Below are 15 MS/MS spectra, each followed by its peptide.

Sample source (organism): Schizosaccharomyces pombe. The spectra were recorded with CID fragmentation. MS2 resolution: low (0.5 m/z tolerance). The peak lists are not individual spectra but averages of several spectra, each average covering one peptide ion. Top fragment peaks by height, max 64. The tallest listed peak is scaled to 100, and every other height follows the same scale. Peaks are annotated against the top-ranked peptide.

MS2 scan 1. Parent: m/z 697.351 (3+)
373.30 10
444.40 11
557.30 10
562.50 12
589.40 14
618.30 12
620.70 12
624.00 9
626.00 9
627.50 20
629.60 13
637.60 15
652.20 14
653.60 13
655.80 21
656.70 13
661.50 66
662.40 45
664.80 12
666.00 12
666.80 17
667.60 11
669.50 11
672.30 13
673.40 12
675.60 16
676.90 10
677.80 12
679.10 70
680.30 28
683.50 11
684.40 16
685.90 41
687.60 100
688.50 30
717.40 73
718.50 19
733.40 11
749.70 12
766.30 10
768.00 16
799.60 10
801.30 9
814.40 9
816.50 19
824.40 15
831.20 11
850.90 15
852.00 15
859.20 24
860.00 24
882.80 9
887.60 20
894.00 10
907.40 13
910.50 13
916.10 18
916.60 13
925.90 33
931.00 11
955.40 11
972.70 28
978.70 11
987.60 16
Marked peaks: y3 +ILK 373.30 | y5 +LA 557.30 | y6 +C[Carbamidomethyl] 717.40 | y7 +V 816.50 | y9 +GN 987.60 | y13++ 733.40 | b12++ 687.60 | b16++ 916.10 | b17++ +L 972.70 | y4 or b7++ 444.40 | y6 iso1 718.50
Assignment: IYHPNFDSEGNVC[Carbamidomethyl]LAILK
Probability correct: 99%
Modifications: carbamidomethylation on C13
Elemental formula: C94H144N24O28S

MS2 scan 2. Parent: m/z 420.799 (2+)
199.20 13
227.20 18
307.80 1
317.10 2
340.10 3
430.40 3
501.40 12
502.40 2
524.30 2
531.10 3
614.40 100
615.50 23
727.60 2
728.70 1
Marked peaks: y4 430.40 | y5 +A 501.40 | y6 +L 614.40 | y7 +L 727.60 | b2 +LL 227.20 | b3 +L 340.10 | b5 +AL 524.30 | a2 199.20 | y5 iso1 502.40 | y6 iso1 615.50 | y7 iso1 728.70
Assignment: LLLALVAK
Probability correct: 99%
Modifications: none
Elemental formula: C41H77N9O9

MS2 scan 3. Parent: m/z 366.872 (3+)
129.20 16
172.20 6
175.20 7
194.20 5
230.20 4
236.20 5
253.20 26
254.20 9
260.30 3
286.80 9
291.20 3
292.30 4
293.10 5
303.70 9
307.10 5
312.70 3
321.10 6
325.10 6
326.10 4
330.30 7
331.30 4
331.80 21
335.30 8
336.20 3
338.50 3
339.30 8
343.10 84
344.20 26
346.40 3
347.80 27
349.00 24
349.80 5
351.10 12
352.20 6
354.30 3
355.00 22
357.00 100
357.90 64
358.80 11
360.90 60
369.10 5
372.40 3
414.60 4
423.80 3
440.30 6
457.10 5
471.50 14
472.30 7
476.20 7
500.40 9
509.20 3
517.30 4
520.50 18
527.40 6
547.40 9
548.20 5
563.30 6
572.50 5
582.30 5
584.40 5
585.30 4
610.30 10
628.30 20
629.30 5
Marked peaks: y1 +R 175.20 | y3 +PA 343.10 | y4 +K 471.50 | y5 +T 572.50 | y5++ 286.80 | b4 440.30 | b5 +S 527.40 | b6 +T 628.30 | b7+++ +K 253.20 | y7-H2O++ 357.00 | b3-H2O 351.10 | b6-H2O 610.30 | a1 129.20 | parent-H2O+++ 360.90 | b6 iso1 629.30
Assignment: RPDASTKPAR
Probability correct: 99%
Modifications: none
Elemental formula: C45H79N17O15

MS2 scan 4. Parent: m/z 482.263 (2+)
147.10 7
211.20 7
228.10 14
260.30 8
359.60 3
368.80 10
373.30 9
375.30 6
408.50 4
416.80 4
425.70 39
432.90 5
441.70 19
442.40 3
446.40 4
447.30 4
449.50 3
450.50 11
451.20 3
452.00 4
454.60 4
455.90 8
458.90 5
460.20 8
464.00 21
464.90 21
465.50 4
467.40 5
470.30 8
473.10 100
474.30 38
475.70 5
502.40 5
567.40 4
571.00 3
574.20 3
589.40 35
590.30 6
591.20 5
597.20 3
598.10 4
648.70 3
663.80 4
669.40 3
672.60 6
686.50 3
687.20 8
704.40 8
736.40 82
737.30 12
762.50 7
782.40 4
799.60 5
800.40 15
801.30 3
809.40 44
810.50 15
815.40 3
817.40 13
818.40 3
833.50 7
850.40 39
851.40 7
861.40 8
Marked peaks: y1 +K 147.10 | y2 +I 260.30 | y3 +I 373.30 | y4 +E 502.40 | y5 +S 589.40 | y6 +M[Oxidation] 736.40 | y6++ 368.80 | y7 +N 850.40 | y7++ 425.70 | b2 +IN 228.10 | b3 +M[Oxidation] 375.30 | b6 +SEI 704.40 | b7 +I 817.40 | y7-NH3 833.50 | b2-NH3 211.20 | b5-NH3 574.20 | b7-NH3 800.40 | parent-H2O++ 473.10 | y5 iso1 590.30 | y6 iso1 737.30 | b7-NH3 iso1 801.30 | b7 iso1 818.40 | y7 iso1 851.40
Assignment: INM[Oxidation]SEIIK
Probability correct: 99%
Modifications: oxidation on M3
Elemental formula: C41H74N10O14S

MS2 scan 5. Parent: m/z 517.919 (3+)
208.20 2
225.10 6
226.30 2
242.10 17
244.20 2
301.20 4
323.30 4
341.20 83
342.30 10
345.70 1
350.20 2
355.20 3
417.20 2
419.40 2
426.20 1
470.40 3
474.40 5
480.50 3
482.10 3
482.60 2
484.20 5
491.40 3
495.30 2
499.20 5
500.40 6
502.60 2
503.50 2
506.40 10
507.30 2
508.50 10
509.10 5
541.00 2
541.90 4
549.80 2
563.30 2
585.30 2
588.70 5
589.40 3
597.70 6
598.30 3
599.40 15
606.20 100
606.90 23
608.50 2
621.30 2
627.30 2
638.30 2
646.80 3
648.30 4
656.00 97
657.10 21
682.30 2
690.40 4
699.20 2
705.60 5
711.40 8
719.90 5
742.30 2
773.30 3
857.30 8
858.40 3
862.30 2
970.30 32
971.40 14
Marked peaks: y2 +PK 244.20 | y3 +P 341.20 | y6 +PHD 690.40 | y8++ +NY 484.20 | y9++ +D 541.90 | y10++ +D 599.40 | y11++ +I 656.00 | y12++ +Q 719.90 | b2 +IQ 242.10 | b3 +I 355.20 | b4 +D 470.40 | b5 +D 585.30 | b6++ +N 350.20 | b10++ 606.20
Assignment: IQIDDNYPHDPPK
Probability correct: 99%
Modifications: none
Elemental formula: C69H102N18O23

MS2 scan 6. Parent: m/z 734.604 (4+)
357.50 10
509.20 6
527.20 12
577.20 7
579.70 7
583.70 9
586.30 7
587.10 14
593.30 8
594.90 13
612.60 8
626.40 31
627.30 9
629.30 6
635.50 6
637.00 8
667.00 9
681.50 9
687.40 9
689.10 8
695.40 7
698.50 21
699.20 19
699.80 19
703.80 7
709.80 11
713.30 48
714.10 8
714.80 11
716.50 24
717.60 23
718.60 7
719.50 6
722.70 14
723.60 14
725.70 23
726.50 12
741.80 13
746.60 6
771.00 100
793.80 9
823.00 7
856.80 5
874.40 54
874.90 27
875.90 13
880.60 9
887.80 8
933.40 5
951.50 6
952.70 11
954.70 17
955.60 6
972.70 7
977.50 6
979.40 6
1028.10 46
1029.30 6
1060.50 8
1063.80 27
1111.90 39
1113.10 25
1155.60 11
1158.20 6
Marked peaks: y15++ 874.40 | y16++ +C[Carbamidomethyl] 954.70 | y17++ +F 1028.10 | y18++ +A 1063.80 | y19++ +P 1111.90 | y19+++ 741.80 | y20++ +S 1155.60 | y20+++ 771.00 | b5 527.20 | b6 +V 626.40 | b7 +S 713.30 | b11++ 594.90 | b5-H2O 509.20 | b6 iso1 627.30
Assignment: RADPSVSPAFC[Carbamidomethyl]PDFLIETYLDHAGEK
Probability correct: 90%
Modifications: carbamidomethylation on C11
Elemental formula: C131H195N33O42S

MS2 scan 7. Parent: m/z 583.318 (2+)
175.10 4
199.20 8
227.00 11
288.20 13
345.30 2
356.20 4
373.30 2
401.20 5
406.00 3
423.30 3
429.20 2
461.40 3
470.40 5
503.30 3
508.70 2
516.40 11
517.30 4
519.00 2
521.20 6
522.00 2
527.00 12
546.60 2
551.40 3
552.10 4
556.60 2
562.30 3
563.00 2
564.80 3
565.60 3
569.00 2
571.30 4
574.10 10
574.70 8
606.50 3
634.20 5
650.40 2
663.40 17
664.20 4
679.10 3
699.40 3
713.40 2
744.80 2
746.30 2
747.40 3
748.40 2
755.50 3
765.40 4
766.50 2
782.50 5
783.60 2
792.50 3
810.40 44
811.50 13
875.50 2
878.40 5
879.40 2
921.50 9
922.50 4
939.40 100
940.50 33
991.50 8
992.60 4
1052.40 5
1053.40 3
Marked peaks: y1 +R 175.10 | y2 +L 288.20 | y3 +I 401.20 | y4 +D 516.40 | y5 +M[Oxidation] 663.40 | y6 +F 810.40 | y7 +E 939.40 | y7++ 470.40 | y8 +L 1052.40 | y8++ 527.00 | b2 +IL 227.00 | b3 +E 356.20 | b4 +F 503.30 | b5 +M[Oxidation] 650.40 | b6 +D 765.40 | b7 +I 878.40 | b8 +L 991.50 | y6-H2O 792.50 | y7-H2O 921.50 | b6-H2O 747.40 | a2 199.20 | parent-H2O++ 574.10 | y4 iso1 517.30 | b6-H2O iso1 748.40 | b6 iso1 766.50 | y6 iso1 811.50 | b7 iso1 879.40 | y7 iso1 940.50 | b8 iso1 992.60 | y8 iso1 1053.40
Assignment: ILEFM[Oxidation]DILR
Probability correct: 99%
Modifications: oxidation on M5
Elemental formula: C53H88N12O15S

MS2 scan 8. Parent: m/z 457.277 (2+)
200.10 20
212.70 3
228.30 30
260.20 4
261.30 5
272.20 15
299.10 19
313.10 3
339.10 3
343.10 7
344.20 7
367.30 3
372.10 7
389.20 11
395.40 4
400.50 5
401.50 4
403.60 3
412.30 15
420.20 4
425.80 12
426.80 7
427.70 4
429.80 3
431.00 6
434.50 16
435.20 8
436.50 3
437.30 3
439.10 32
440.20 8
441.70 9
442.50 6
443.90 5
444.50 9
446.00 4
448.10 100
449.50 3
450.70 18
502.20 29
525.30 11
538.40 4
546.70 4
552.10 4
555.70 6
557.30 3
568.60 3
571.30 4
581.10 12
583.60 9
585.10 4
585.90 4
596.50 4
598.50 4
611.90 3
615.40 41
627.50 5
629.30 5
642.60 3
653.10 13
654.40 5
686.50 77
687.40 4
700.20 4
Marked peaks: y3 +QNK 389.20 | y4 +I 502.20 | y5 +L 615.40 | y6 +A 686.50 | b2 +NL 228.30 | b3 +A 299.10 | b4 +L 412.30 | b5 +I 525.30 | a2 200.10 | parent-H2O++ 448.10 | y6 iso1 687.40
Assignment: NLALIQNK
Probability correct: 99%
Modifications: none
Elemental formula: C40H72N12O12

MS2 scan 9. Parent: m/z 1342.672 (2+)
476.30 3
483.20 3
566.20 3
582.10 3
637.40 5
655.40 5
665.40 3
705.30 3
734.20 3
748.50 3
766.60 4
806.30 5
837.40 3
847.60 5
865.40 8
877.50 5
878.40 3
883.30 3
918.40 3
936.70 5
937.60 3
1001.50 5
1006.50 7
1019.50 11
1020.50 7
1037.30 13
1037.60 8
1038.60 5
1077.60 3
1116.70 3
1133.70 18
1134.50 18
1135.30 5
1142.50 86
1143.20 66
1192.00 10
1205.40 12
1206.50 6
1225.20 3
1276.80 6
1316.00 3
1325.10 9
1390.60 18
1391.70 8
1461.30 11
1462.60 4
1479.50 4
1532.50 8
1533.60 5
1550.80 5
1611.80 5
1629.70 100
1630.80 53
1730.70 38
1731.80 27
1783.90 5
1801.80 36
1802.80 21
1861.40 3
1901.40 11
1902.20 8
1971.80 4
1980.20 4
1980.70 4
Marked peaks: y4 476.30 | y7 +SAA 705.30 | y8 +T 806.30 | y9 +A 877.50 | y10 +E 1006.50 | y11 +A 1077.60 | y12 +G 1134.50 | y13 +A 1205.40 | y16 +GGA 1390.60 | y19 +PAA 1629.70 | y20 +T 1730.70 | y21 +A 1801.80 | y23 +AV 1971.80 | y27++ 1142.50 | y28++ +V 1192.00 | b10 883.30 | b19 1550.80 | y19-H2O 1611.80 | y21-H2O 1783.90 | y27-H2O++ 1133.70 | b10-H2O 865.40 | b12-H2O 1037.30 | y9 iso1 878.40 | y12 iso1 1135.30 | y13 iso1 1206.50 | y16 iso1 1391.70 | y19 iso1 1630.80 | y20 iso1 1731.80 | y21 iso1 1802.80
Assignment: LSTVPSAGAVATPAAGGAAGAEATSAAEEAK
Probability correct: 99%
Modifications: none
Elemental formula: C112H186N32O44

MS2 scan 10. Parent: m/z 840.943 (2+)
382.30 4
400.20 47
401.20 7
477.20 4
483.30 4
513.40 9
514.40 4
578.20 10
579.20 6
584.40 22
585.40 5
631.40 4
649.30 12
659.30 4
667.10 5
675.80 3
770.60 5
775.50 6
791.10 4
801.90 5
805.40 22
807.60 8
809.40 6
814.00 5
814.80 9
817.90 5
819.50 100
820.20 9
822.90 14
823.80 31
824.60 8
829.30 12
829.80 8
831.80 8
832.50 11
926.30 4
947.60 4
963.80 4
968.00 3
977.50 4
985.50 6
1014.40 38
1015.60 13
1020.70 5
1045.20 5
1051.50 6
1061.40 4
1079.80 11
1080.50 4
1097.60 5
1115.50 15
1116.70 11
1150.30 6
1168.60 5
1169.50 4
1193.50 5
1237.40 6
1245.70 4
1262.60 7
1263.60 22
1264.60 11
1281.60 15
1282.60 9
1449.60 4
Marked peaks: y4 400.20 | y5 +L 513.40 | y6 +A 584.40 | y8 +SV 770.60 | y10 +PM[Oxidation] 1014.40 | y11 +T 1115.50 | y12 +F 1262.60 | b11 1168.60 | b12 +L 1281.60 | b14 +PA 1449.60 | y4-H2O 382.30 | y12-NH3 1245.70 | b6-H2O 649.30 | b12-H2O 1263.60 | y5 iso1 514.40 | y6 iso1 585.40 | y10 iso1 1015.60 | y11 iso1 1116.70 | b11 iso1 1169.50 | b12-H2O iso1 1264.60 | b12 iso1 1282.60
Assignment: LFASFTPM[Oxidation]SVALPAGR
Probability correct: 99%
Modifications: oxidation on M8
Elemental formula: C77H121N19O21S

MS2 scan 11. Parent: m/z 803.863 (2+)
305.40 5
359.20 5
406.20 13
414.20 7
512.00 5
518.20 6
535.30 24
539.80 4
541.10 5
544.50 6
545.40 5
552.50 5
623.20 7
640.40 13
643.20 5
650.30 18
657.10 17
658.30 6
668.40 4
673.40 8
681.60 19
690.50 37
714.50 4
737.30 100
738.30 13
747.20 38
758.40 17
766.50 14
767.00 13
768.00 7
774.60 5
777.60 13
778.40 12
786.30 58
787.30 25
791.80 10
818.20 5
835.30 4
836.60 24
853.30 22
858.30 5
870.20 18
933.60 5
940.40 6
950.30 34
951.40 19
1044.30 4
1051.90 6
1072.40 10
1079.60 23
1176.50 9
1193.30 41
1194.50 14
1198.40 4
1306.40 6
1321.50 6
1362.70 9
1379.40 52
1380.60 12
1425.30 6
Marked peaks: y3 +SAK 305.40 | y4 +T 406.20 | y5 +E 535.30 | y6 +D 650.30 | y7 +S 737.30 | y8 +V 836.60 | y9 +N 950.30 | y10 +E 1079.60 | y11 +N 1193.30 | y13 +GE 1379.40 | y13++ 690.50 | y14++ +L 747.20 | b4 414.20 | b6 +NE 657.10 | b8 +NV 870.20 | b10 +SD 1072.40 | y5-NH3 518.20 | y11-NH3 1176.50 | b6-NH3 640.40 | b8-NH3 853.30 | b9-NH3 940.40 | y7 iso1 738.30 | y9 iso1 951.40 | y11 iso1 1194.50 | y13 iso1 1380.60
Assignment: NLGENENVSDETSAK
Probability correct: 99%
Modifications: none
Elemental formula: C63H103N19O30

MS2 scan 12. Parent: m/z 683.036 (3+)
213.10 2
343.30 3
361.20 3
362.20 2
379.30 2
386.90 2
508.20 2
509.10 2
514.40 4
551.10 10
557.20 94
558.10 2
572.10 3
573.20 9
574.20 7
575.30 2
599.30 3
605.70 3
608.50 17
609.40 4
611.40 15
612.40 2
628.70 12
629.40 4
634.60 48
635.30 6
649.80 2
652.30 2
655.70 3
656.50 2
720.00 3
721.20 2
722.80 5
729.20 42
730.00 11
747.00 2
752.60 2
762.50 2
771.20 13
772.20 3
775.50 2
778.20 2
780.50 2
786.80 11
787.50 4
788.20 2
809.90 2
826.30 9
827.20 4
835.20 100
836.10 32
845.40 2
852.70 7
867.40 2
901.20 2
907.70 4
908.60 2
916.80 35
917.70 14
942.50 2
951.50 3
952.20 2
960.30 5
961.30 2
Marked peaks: y6++ 386.90 | y9++ +QLE 572.10 | y12++ +LSN 729.20 | y13++ +D 786.80 | y14++ +P 835.20 | y14+++ 557.20 | y15++ +Y 916.80 | y15+++ 611.40 | y16++ +S 960.30 | b3 +QSY 379.30 | b16+++ 634.60 | y14-H2O+++ 551.10 | b3-H2O 361.20 | b5-H2O 573.20 | y14-H2O++ or y14-NH3++ 826.30
Assignment: QSYPDLSNQLERILSRK
Probability correct: 99%
Modifications: none
Elemental formula: C88H147N27O29

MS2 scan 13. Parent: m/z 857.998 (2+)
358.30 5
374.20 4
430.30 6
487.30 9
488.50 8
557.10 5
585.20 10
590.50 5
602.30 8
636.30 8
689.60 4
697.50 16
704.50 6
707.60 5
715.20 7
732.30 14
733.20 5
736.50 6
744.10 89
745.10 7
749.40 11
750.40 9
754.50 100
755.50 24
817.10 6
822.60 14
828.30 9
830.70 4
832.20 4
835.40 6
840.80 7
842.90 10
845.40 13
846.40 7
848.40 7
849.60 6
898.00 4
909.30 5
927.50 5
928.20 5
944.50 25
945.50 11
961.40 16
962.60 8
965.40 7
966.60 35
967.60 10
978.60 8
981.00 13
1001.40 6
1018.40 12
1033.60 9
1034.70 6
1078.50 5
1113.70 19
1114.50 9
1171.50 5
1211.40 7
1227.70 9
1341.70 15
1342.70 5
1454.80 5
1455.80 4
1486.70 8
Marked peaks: y4 430.30 | y5 +G 487.30 | y7 +PI 697.50 | y8 +G 754.50 | y10 +LV 966.60 | y11 +F 1113.70 | y12 +N 1227.70 | y13 +N 1341.70 | y14 +I 1454.80 | b3 +PYI 374.20 | b5 +NN 602.30 | b6 +F 749.40 | b8 +LV 961.40 | b9 +G 1018.40 | y8-H2O 736.50 | b5-NH3 585.20 | b6-NH3 732.30 | b7-NH3 845.40 | b8-NH3 944.50 | b9-NH3 1001.40 | b6-NH3 iso1 733.20 | y8 iso1 755.50 | b7-NH3 iso1 846.40 | b8-NH3 iso1 945.50 | b8 iso1 962.60 | y10 iso1 967.60 | y11 iso1 1114.50 | y13 iso1 1342.70
Assignment: PYINNFLVGPIGLGLK
Probability correct: 99%
Modifications: none
Elemental formula: C83H131N19O20

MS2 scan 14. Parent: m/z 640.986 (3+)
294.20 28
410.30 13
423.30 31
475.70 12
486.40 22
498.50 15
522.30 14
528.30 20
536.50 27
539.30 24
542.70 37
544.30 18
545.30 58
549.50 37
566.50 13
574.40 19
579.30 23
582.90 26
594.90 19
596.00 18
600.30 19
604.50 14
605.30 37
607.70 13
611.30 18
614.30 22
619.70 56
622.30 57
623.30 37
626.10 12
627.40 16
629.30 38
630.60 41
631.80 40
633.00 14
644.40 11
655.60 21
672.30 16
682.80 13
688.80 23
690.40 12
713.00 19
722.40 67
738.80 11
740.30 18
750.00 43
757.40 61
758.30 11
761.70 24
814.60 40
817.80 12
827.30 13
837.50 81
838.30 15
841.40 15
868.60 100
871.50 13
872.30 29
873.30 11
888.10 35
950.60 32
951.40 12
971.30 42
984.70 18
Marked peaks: y2 +FK 294.20 | y3 +E 423.30 | y4 +L 536.50 | y6 +GE 722.40 | y7 +D 837.50 | y8 +L 950.60 | y8++ 475.70 | y10++ +DV 582.90 | y13++ +VVI 738.80 | b5 545.30 | b6 +V 644.40 | b7 +I 757.40 | b9++ +DV 486.40 | b10++ +L 542.70 | b11++ +D 600.30 | b12++ +G 629.30 | b14++ +EL 750.00 | b15++ +E 814.60 | b16++ +F 888.10 | b7 iso1 758.30 | y8 iso1 951.40
Assignment: SDENVVIDVLDGELEFK
Probability correct: 99%
Modifications: none
Elemental formula: C84H133N19O32

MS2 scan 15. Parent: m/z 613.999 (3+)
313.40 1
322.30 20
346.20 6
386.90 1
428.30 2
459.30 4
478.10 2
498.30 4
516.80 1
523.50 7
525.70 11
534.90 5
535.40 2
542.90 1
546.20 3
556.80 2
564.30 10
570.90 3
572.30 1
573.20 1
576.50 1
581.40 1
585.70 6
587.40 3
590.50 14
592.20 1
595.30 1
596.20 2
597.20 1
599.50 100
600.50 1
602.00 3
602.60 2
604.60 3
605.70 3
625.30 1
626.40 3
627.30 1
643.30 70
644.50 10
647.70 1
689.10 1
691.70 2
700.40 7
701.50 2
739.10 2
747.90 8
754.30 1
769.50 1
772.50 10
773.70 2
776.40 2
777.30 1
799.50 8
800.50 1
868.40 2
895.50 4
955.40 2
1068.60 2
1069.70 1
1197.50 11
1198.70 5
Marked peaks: y3 +GNR 346.20 | y4 +I 459.30 | y5 +S 546.20 | y6 +P 643.30 | y6++ 322.30 | y7 +E 772.50 | y11++ 570.90 | b5 587.40 | b6 +L 700.40 | b8 +PA 868.40 | b10++ +SL 534.90 | b11 +E 1197.50 | b11++ 599.50 | b14++ +PSI 747.90 | b15++ +G 776.40 | y6-NH3 626.40 | b10-H2O++ 525.70 | b11-H2O++ 590.50 | b14-H2O++ 739.10 | y6-NH3 iso1 627.30 | b6 iso1 701.50 | b11 iso1 1198.70
Assignment: KLESELPASLEPSIGNR
Probability correct: 99%
Modifications: none
Elemental formula: C79H134N22O28